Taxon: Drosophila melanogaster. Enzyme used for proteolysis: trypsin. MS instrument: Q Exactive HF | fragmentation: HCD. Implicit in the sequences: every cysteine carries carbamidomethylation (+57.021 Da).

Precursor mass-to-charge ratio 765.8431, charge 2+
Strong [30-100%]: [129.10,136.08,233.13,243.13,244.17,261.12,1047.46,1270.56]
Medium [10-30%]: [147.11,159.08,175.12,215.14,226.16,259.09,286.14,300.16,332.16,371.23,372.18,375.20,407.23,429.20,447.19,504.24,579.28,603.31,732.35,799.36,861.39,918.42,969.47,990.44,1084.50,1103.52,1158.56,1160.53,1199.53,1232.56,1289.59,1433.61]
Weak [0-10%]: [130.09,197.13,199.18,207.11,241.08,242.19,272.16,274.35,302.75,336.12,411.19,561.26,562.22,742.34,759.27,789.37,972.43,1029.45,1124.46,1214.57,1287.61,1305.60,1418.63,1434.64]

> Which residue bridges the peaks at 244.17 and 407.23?
The spacing comes out at 163.06. That corresponds to tyrosine (Y), residue mass 163.06.

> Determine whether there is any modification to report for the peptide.
No, none to report.

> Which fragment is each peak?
{"147.11": "y1 +K", "244.17": "y2 +P", "407.23": "y3 +Y", "579.28": "y5 +GD", "742.34": "y6 +Y", "799.36": "y7 +G", "969.47": "y9 +GL", "1084.50": "y10 +D", "1199.53": "y11 +D", "1270.56": "y12 +A", "1433.61": "y13 +Y", "261.12": "b2 +PY", "332.16": "b3 +A", "447.19": "b4 +D", "562.22": "b5 +D", "1124.46": "b11", "129.10": "y1-H2O", "130.09": "y1-NH3", "226.16": "y2-H2O", "504.24": "y4-H2O", "561.26": "y5-H2O", "233.13": "a2", "286.14": "int. DGL", "336.12": "int. YGD", "136.08": "Imm-Y"}

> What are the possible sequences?
PYADDGLGYGDYPK
Conf.: 0.99

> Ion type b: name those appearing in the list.
b2, b3, b4, b5 and b11.

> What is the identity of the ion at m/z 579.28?
The identity of the m/z 579.28 peak is y5: the last 5 residues (GDYPK), charge 1+.